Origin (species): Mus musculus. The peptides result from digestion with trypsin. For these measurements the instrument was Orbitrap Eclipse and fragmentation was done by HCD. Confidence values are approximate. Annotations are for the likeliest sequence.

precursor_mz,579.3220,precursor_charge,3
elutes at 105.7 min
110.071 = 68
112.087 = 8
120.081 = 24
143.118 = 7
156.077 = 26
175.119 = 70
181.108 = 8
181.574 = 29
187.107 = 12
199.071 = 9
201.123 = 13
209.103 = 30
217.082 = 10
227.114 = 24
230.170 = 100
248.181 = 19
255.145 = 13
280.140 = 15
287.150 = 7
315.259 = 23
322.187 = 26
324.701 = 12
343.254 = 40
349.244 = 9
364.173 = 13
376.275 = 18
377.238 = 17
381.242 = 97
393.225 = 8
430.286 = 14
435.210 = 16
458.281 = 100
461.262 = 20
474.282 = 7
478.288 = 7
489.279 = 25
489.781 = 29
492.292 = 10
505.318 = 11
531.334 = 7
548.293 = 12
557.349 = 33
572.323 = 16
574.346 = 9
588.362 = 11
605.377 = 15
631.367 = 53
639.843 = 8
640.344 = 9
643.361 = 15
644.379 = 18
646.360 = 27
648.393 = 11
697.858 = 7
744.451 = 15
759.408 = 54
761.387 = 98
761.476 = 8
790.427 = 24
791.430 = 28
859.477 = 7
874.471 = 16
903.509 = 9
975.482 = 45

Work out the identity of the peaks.
| m/z | ion |
|---|---|
| 112.087 | R-NH3 immonium |
| 120.081 | F immonium |
| 175.119 | y1 |
| 187.107 | VS internal |
| 199.071 | DT-H2O internal |
| 217.082 | DT internal |
| 230.170 | tag ion |
| 315.259 | a1 |
| 324.701 | y5²⁺ |
| 343.254 | b1 |
| 381.242 | y6²⁺ |
| 430.286 | a2 |
| 458.281 | b2 |
| 461.262 | y3-NH3 |
| 474.282 | GIFR internal |
| 478.288 | y3 |
| 489.279 | y8²⁺ |
| 489.781 | y8²⁺+i |
| 557.349 | b3 |
| 574.346 | y4-NH3 |
| 631.367 | y5-NH3 |
| 639.843 | y11²⁺ |
| 640.344 | y11²⁺+i |
| 644.379 | b4 |
| 648.393 | y5 |
| 744.451 | y6-NH3 |
| 759.408 | b5 |
| 761.476 | y6 |
| 859.477 | y7-NH3 |
| 975.482 | b7 |

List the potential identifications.
1. [+229.1629]-IDVSDTDLGIFRR (0.99)

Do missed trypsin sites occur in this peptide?
Missed cleavages: 1; C-terminal to R12.